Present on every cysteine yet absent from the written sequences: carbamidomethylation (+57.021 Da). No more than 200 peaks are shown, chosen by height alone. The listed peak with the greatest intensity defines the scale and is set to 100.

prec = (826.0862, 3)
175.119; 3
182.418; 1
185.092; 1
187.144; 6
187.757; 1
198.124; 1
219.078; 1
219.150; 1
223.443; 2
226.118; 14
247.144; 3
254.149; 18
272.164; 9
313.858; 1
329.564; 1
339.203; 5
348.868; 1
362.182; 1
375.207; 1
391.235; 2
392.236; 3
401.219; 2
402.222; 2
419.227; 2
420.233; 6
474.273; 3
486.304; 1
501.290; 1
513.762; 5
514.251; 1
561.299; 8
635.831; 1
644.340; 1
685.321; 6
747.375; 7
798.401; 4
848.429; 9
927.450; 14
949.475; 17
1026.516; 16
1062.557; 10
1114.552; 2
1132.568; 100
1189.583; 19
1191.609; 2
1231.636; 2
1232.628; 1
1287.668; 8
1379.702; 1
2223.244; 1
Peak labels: 175.119: y1 +R, 561.299: y5, 747.375: y6 +W, 848.429: y7 +T, 949.475: y8 +T, 1062.557: y9 +L, 1287.668: y11 +PQ, 644.340: y11 2+, 362.182: b3 +[-17.0265]-QIH, 685.321: b5 +WH, 798.401: b6 +I, 927.450: b7 +E, 1026.516: b8 +V, 513.762: b8 2+, 1189.583: b9 +Y, 635.831: y11-NH3 2+, 198.124: int PQ-CO, 226.118: int PQ, 339.203: int PQL
Interpretation: [-17.0265]-QIHWHIEVYPQLTTWSGLER
Reliability: secure, 99%
Modifications: cyclisation to pyroglutamate on the N-terminus; Molecular formula: C116H166N30O31; Precursor error: +1.3 ppm; Matched intensity: 45%; Backbone bonds with an ion: 12 of 19; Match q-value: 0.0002; Protein: Putative UDP-glucose-hexose-1-phosphate uridylyltransferase (galT, A0A060HP03)

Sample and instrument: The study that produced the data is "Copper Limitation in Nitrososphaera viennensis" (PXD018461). Organism(s): Nitrososphaera viennensis EN76. Conditions of this sample: strain: EN76; material: cells; treatment: copper limitation (TETA chelator); time: 13 days; extract: TRIzol protein extract. The digestion used trypsin. The peptides were measured on Q Exactive Plus. Fragment peaks have been charge-reduced to 1+ wherever their charge could be determined.